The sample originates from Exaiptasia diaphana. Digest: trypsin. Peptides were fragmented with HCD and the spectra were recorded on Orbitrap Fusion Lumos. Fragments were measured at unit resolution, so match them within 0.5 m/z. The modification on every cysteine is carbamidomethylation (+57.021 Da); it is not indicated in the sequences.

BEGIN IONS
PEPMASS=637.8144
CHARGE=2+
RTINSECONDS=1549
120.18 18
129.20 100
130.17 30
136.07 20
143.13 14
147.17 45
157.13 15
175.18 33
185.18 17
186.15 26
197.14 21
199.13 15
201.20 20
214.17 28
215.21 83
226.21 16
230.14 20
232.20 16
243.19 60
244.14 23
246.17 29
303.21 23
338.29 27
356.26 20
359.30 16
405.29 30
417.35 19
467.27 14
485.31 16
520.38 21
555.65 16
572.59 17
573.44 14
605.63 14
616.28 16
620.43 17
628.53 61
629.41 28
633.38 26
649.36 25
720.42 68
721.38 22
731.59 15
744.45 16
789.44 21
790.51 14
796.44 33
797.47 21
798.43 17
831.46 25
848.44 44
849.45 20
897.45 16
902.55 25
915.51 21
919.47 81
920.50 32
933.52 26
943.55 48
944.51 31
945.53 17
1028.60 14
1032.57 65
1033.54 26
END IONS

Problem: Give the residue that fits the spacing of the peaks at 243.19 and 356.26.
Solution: Spacing 113.07 -> leucine or isoleucine (L/I), residue mass 113.08.

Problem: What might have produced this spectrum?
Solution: {"EILAQAEDTER": 0.99}

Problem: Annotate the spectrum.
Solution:
157.13,y1-H2O
175.18,y1
215.21,a2
243.19,b2
338.29,b3-H2O
356.26,b3
405.29,y3
520.38,y4
628.53,p-H2O(2+)
649.36,y5
720.42,y6
721.38,y6 M+1
831.46,y7-NH3
848.44,y7
849.45,y7 M+1
919.47,y8
920.50,y8 M+1
1032.57,y9
1033.54,y9 M+1